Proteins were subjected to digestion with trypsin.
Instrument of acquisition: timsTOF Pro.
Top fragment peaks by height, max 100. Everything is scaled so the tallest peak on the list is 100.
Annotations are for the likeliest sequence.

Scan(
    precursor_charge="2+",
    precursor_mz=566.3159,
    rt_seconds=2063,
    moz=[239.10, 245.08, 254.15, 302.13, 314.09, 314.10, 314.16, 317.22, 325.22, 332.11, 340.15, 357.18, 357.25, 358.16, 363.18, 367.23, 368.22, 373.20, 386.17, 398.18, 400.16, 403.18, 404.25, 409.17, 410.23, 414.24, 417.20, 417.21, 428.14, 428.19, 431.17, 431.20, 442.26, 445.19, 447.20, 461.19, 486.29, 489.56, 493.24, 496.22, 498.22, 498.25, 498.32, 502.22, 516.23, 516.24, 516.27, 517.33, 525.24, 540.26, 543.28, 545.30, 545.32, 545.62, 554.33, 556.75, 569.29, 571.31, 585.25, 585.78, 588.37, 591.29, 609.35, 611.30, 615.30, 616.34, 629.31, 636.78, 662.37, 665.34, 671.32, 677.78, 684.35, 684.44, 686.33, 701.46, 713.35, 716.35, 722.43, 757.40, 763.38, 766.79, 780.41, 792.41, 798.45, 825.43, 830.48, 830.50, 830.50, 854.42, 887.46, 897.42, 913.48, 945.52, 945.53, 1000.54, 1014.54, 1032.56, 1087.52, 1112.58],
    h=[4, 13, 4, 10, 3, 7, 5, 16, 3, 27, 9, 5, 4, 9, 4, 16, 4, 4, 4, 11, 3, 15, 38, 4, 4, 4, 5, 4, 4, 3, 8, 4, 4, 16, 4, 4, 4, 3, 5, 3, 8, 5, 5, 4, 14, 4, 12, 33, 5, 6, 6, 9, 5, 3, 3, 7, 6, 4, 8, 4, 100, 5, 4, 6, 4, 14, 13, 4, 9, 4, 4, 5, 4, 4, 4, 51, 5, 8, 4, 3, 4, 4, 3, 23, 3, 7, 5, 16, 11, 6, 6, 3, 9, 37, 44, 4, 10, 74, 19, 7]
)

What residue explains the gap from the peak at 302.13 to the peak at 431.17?
A gap of 129.04 fits glutamate (E), residue mass 129.04.

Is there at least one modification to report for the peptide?
No modifications to list.

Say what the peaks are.
* 317.22 = y3
* 404.25 = y4
* 517.33 = y5
* 588.37 = y6
* 701.46 = y7
* 830.50 = y8
* 945.52 = y9
* 1032.56 = y10
* 302.13 = b3
* 431.17 = b4
* 615.30 = b6
* 1014.54 = y10-H2O
* 403.18 = a4
* 332.11 = int. SDE
* 340.15 = int. DEI-H2O
* 358.16 = int. DEI
* 445.19 = int. SDEI

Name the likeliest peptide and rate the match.
1. VSDEIALSIGK, 0.99

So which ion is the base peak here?
m/z 588.37 corresponds to y6, i.e. the last 6 residues (ALSIGK), charge 1+.

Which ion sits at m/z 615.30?
Assignment for m/z 615.30: b6, i.e. the first 6 residues (VSDEIA), charge 1+.